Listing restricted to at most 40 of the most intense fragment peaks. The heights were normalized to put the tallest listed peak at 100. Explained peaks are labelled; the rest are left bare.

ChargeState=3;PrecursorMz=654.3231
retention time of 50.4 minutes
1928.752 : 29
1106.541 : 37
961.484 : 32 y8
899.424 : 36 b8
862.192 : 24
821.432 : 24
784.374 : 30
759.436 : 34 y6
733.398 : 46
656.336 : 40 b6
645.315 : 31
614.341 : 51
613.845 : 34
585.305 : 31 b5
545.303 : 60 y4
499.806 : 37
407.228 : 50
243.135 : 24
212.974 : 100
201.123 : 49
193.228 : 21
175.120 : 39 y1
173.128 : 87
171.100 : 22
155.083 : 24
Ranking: {"RLEEGAQDTSDTLEQLR": 0.90}
Elemental formula: C79H133N25O33
Calculated mass: 1959.9498 Da
Precursor error: -1.2 ppm
Bond coverage: 7 of 16
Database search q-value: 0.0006
Protein match: Golgin A3 (GOLGA3, A0AAA9SFD3)
Observed mass: 1959.947 Da

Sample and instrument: The material is from Bos taurus. Sample conditions: strain: German Holstein; material: kidney cortex and medulla; medium: total mixed ration, 15% crude protein. Enzyme: trypsin. The mass spectrometer was Q Exactive HF.